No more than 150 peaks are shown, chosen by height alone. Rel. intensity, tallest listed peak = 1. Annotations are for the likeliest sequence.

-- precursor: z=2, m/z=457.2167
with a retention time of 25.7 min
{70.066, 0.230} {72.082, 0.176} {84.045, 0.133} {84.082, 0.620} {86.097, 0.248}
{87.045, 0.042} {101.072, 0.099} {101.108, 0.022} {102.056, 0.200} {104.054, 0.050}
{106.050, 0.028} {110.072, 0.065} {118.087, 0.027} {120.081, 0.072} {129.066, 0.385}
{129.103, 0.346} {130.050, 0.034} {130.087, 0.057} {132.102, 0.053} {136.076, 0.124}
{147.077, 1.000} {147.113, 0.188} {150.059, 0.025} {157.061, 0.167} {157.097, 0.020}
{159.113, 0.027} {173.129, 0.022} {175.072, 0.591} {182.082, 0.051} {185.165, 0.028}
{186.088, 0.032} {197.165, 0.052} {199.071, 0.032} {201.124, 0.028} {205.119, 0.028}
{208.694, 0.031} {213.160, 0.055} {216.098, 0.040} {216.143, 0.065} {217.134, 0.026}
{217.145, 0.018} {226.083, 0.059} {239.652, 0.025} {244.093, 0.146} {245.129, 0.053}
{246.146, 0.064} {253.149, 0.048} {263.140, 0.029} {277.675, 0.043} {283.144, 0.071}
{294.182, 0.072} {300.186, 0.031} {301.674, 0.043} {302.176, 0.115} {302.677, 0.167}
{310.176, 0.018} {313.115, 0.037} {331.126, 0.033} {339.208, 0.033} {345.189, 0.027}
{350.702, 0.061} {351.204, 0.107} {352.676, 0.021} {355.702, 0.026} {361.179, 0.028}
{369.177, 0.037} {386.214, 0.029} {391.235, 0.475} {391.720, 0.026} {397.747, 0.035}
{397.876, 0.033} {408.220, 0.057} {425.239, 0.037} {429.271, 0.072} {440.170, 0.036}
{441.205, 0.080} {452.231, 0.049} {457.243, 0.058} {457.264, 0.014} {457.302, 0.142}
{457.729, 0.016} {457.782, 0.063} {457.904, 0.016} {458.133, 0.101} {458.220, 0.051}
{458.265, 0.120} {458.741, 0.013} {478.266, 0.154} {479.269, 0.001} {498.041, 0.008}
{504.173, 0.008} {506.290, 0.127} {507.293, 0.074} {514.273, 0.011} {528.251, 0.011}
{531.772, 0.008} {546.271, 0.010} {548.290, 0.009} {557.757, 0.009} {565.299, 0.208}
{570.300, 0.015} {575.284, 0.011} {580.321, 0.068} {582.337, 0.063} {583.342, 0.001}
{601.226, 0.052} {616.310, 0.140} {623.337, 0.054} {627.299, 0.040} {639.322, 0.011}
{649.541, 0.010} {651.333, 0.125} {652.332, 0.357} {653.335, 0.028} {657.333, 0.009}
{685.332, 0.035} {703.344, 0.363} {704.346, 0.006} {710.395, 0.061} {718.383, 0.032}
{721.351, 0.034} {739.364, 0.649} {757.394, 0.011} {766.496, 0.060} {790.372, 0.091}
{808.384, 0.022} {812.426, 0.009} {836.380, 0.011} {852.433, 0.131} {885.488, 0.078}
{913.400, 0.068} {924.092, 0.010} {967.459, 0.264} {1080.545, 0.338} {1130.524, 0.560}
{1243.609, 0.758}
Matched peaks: [(147.113, "y1"), (294.182, "y2"), (391.235, "y3"), (478.266, "y4"), (565.299, "y5"), (652.332, "y6"), (739.364, "y7"), (175.072, "b2"), (129.103, "y1-H2O"), (130.087, "y1-NH3"), (721.351, "y7-H2O"), (361.179, "y7-H2O++"), (808.384, "y8-H2O"), (157.061, "b2-H2O"), (244.093, "b3-H2O"), (331.126, "b4-H2O"), (147.077, "a2"), (70.066, "Imm-P"), (84.082, "Imm-K-NH3"), (101.108, "Imm-K"), (120.081, "Imm-F"), (479.269, "y4 isotope"), (653.335, "y6 isotope")]
Proposed peptide: SSSSSSPFK (99%)
Formula: C38H60N10O16 | Theoretical neutral mass: 912.4189 Da | Explained intensity: 40% | From protein: ETS domain-containing transcription factor ERF (ERF, P50548) | Location: 368-376 | Taxon: Homo sapiens | Observed mass: 912.419 Da | Order not fixed by the main ion series: none

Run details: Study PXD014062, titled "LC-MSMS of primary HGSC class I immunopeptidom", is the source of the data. Sample origin: Homo sapiens. Survey of the MHC class I immunopeptidome of primary high-grade serous ovarian cancer tumors to find tumor-specific antigens, including those from non-exonic and aberrantly expressed sequences. Each tumor was analysed separately, with some tumors injected twice; there are no treatment or control groups. Sample conditions: material: ovarian tumor tissue; clinical group: high-grade serous ovarian carcinoma; extract: MHC class I immunoprecipitated peptides (W6/32). Protease digestion: not performed. Run on Q Exactive HF.